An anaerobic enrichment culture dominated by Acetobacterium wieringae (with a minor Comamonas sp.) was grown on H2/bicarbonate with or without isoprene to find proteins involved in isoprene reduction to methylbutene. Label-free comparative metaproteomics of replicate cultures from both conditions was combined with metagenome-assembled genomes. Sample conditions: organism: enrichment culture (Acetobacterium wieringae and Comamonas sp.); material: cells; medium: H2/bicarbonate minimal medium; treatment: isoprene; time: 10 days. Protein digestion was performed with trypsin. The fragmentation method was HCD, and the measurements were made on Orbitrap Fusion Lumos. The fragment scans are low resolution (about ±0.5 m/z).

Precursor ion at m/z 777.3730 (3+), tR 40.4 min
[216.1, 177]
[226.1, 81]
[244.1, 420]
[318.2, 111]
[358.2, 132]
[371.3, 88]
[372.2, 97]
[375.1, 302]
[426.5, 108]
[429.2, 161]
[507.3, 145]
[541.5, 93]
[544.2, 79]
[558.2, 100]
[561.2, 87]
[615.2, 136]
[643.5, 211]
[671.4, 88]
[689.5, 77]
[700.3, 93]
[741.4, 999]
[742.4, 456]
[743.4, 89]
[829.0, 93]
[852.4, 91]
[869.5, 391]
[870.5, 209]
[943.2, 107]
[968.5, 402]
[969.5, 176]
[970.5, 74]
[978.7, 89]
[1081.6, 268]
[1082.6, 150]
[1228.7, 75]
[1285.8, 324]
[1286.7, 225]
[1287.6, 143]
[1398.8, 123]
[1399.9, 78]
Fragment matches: 507.3: y5 | 741.4: y7 +PH | 371.3: y7^2 | 869.5: y8 +Q | 968.5: y9 +V | 1081.6: y10 +L | 541.5: y10^2 | 1228.7: y11 +F | 615.2: y11^2 | 1285.8: y12 +G | 643.5: y12^2 | 1398.8: y13 +L | 700.3: y13^2 | 829.0: y15^2 +EE | 943.2: y17^2 +DL | 978.7: y18^2 +A | 244.1: b2 +NE | 375.1: b3 +M | 561.2: b5 +AD | 852.4: y8-NH3 | 226.1: b2-H2O | 358.2: b3-NH3 | 429.2: b4-NH3 | 544.2: b5-NH3 | 216.1: a2 | 742.4: y7+i | 870.5: y8+i | 969.5: y9+i | 1082.6: y10+i | 1286.7: y12+i | 1399.9: y13+i
Leading candidate: NEMADLEELGFLVQPHTSSGR
Match confidence: 99%
Competing matches: -
PTMs: none; Formula: C99H156N28O35S; Share of listed intensity explained: 88%; Cleavages seen: 13 of 20; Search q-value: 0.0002; Measured neutral mass: 2329.097 Da; Order not shown by the fragments: N1-E2, P15-H16, T17-R21